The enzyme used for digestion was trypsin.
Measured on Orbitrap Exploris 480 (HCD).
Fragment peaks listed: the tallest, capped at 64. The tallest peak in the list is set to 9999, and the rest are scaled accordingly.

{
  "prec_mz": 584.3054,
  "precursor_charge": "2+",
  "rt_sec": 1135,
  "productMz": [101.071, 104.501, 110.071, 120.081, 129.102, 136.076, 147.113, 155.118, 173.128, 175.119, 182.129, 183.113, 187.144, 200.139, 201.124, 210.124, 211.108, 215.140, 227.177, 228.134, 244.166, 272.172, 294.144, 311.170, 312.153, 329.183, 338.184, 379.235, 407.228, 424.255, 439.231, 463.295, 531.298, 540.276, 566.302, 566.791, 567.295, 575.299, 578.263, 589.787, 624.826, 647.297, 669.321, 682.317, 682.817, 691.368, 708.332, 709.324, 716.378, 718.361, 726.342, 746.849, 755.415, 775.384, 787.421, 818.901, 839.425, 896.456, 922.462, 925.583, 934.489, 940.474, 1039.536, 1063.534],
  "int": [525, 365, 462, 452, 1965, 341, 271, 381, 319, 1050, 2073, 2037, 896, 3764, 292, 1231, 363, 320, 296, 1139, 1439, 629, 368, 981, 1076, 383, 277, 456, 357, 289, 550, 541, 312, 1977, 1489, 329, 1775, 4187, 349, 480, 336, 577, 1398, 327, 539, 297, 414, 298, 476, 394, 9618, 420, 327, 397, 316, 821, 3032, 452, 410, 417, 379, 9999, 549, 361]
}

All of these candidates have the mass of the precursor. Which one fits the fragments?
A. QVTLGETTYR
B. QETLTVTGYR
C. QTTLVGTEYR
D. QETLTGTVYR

Answer: A, QVTLGETTYR. Count the b and y ions that match: 11 for A, 3 for B, 3 for C and 3 for D.

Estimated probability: 99%
Fragment assignments:
  101.071 a1
  136.076 immonium Y
  173.128 int VT-CO
  175.119 y1
  183.113 int VT-H2O
  187.144 int TL-CO
  200.139 a2
  201.124 int VT
  210.124 b2-H2O
  211.108 b2-NH3
  215.140 int TL
  228.134 b2
  311.170 b3-H2O
  312.153 b3-NH3
  329.183 b3
  338.184 y2
  424.255 b4-H2O
  439.231 y3
  540.276 y4
  575.299 parent-H2O²⁺
  669.321 y5
  708.332 y6-H2O
  726.342 y6
  839.425 y7
  922.462 y8-H2O
  940.474 y8
  1039.536 y9